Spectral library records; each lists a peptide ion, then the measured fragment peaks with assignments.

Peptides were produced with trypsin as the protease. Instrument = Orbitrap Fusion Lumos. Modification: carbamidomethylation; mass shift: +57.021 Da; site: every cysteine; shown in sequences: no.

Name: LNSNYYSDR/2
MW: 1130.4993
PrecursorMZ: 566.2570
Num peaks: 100
129.102 12
130.086 5
136.076 4 imm. Y
141.103 2
145.061 4
147.113 9
173.129 3
175.119 19 y1
183.113 15
199.108 4
200.140 4 a2
201.124 4
202.083 8
204.135 3
211.108 9 b2-NH3
216.099 2
217.082 2
226.119 2
227.104 6
228.135 14 b2
258.145 4
276.156 2
290.147 2 y2
311.146 2
312.156 4
315.167 4 b3
316.147 3
317.194 2
330.167 2
337.189 2
351.203 2
360.153 2 y3-NH3
365.146 3 internal-SNY
367.162 4
369.214 5
370.133 2
371.662 2
373.209 20
377.179 18 y3
380.175 3
387.163 4
412.184 3 b4-NH3
446.237 3
485.310 4
522.771 2
523.216 4 y4-NH3
530.224 2
534.232 10
540.243 35 y4
547.254 2
549.273 2
557.273 4
557.766 4
575.277 7
598.322 2
631.282 2
644.315 6
648.309 6
671.411 5
675.362 2
686.302 3
701.361 2
703.306 27 y5
703.405 4
704.318 25
731.349 16
759.343 49
783.301 2
786.436 4
800.324 3 y6-NH3
803.395 16
817.349 23 y6
830.405 3
856.380 4
870.399 2
871.452 2
873.465 4
886.376 3 y7-H2O
887.359 7 y7-NH3
901.490 6
904.381 87 y7
914.384 4
915.375 3
917.438 14
930.489 5
932.429 12
955.393 2
957.444 7
983.397 2
984.373 6
985.429 9
987.511 8
1000.417 4 y8-H2O
1001.406 14 y8-NH3
1003.457 2
1016.518 11
1018.423 26 y8
1019.448 24
1029.400 12
1131.574 100
Chance of being right: 99%

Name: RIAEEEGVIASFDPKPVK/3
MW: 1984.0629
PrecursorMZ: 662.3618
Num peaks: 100
157.093 3
159.077 3 internal-AS
159.091 8
169.133 8 internal-PV-CO
173.129 3
175.119 4
185.092 5
185.129 4 internal-IA
197.128 5 internal-PV
199.107 4
201.123 2
207.113 4
218.150 2
224.103 3
226.155 24 internal-PK
231.098 2
242.113 3
254.151 2
301.151 2
311.136 3
325.225 2 y3-H2O
329.145 8
341.182 4 internal-DPK
343.234 30 y3
350.135 3 internal-SFD
353.218 3
356.193 4
374.203 2
384.188 2 b7-H2O^2
412.219 5
422.276 3 internal-PKPV
445.174 3
470.273 4 b4
487.232 7
487.323 5
497.217 3
515.221 2
534.251 2
537.306 3
541.335 3
560.202 6
568.380 61 y5
569.232 3
569.750 3
573.270 3
577.341 3
599.312 10 b5
614.323 5
626.272 2
643.284 3
644.266 2
645.289 4
648.379 3
654.354 2
670.295 4
683.407 5 y6
688.297 23
700.354 4 b13-H2O^2
711.340 4
728.361 15 b6
749.430 4
753.385 3
757.385 8 a7
758.314 5
767.377 3 b7-H2O
768.369 3
773.385 5
785.376 98 b7
801.382 62
816.358 2
830.472 5 y7
836.450 11
839.422 5
856.452 51 a8
858.446 3 y16^2
867.429 3 b8-NH3
883.464 2
884.448 100 b8
891.424 4
905.446 2
917.509 29 y8
919.498 2
923.493 37
955.490 4
969.528 14
980.479 3
988.541 39 y9
997.526 21 b9
1006.458 8
1022.560 4
1040.570 2 a10
1068.566 5 b10
1079.575 6
1101.631 12 y10
1117.486 4
1134.511 6
1417.697 11 b13
1648.745 8
1819.886 9
2131.045 6
Chance of being right: 99%

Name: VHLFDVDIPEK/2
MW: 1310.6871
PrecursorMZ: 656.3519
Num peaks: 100
166.061 12
171.113 12
175.119 7
185.128 6
185.165 42
197.129 4
199.180 6
209.139 6 a2
213.160 36
215.139 6
220.108 11
227.103 9
227.176 5
228.135 5
234.145 5
237.134 39 b2
239.175 4
242.151 4
244.165 6
249.160 14
251.151 7
258.145 4 y2-H2O
261.123 6
261.159 4
283.145 34
284.197 23
299.172 15
311.139 20
312.229 5
331.198 26
350.219 22 b3
373.209 58 y3
384.261 4
424.222 4
446.225 5
454.264 6
477.199 7
486.292 17 y4
491.352 5
506.298 33
509.237 4
521.218 4
551.260 8
553.302 9
557.258 4
572.273 6
574.289 4 b10-H2O^2
590.282 12
622.264 6
623.256 9
664.344 7
672.359 4
673.356 13
690.413 4
703.344 4
707.352 6
718.378 23
727.338 11
734.378 5
739.832 7
740.343 6
771.340 5
785.324 8
786.323 20
788.378 24
793.383 24
801.445 4
815.415 5 y7
826.408 18 b7
840.424 6
844.393 4
856.360 4
857.360 19
887.444 25
906.468 5
908.384 6
913.382 22
914.381 100
939.495 8 b8
959.451 6
962.481 27 y8
1000.526 24
1026.470 5
1027.463 44
1035.499 11
1060.594 5
1075.567 33 y9
1102.575 11
1136.638 4
1141.536 5
1202.506 14
1212.622 21 y10
1266.507 17
1267.490 4
1311.684 73
1315.568 4
1315.592 9
1379.592 11
1542.648 22
1591.746 11
Chance of being right: 99%

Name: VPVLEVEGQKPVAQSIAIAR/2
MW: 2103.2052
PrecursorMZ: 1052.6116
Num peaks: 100
169.133 10 a2
175.119 3 y1
186.087 2 internal-GQ
197.128 20 b2
201.124 1 internal-SI
216.098 2 internal-QS
224.103 1
229.119 2 internal-EV
240.134 2
243.134 4 internal-LE
246.156 2 y2
260.196 1
268.167 1 internal-PVA
269.124 1
278.186 2 b3-H2O
296.197 10 b3
297.120 1 internal-EGQ-H2O
310.213 12 internal-PVL
315.130 1 internal-EGQ
339.130 1
342.203 6 internal-VLE
356.156 1
359.241 1 y3
371.157 4
381.287 4 a4
383.171 2
384.152 4
396.225 2 internal-PVAQ
401.178 2
409.282 7 b4
411.260 2
414.198 2 internal-VEGQ
425.238 1
430.278 3 y4
439.256 19 internal-PVLE
452.213 1
456.243 1
468.256 1
469.246 1
471.249 2
483.255 1 internal-PVAQS
484.241 2
497.237 5
510.329 5 a5
520.311 1 b5-H2O
538.324 23 b5
543.362 2 y5
573.265 1
596.316 1
609.398 2 a6
630.351 18
637.392 5 b6
649.363 1
667.372 6
724.418 1
741.422 2 y7-NH3
758.453 4 y7
761.389 3
766.431 4 b7
780.455 1
811.411 1
823.463 1 b8
829.486 10 y8
840.484 3
852.462 1
872.420 1
906.476 1
928.556 4 y9
951.519 1 b9
980.547 1
1003.077 5 y19^2
1003.563 4
1004.494 1
1007.600 1 y10-H2O
1008.589 2 y10-NH3
1025.611 100 y10
1044.095 2 precursor-NH3^2
1116.562 1
1136.685 1 y11-NH3
1137.674 1
1153.707 28 y11
1264.727 3
1281.766 9 y12
1321.758 5 y13-NH3
1338.786 49 y13
1449.818 2 y14-H2O
1450.812 5 y14-NH3
1467.840 45 y14
1469.835 3
1491.697 2
1492.686 2
1549.877 1 y15-NH3
1566.894 17 y15
1590.786 1
1677.927 3 y16-H2O
1679.921 1
1695.941 24 y16
1792.006 1 y17-NH3
1809.022 19 y17
1907.086 4
Chance of being right: 99%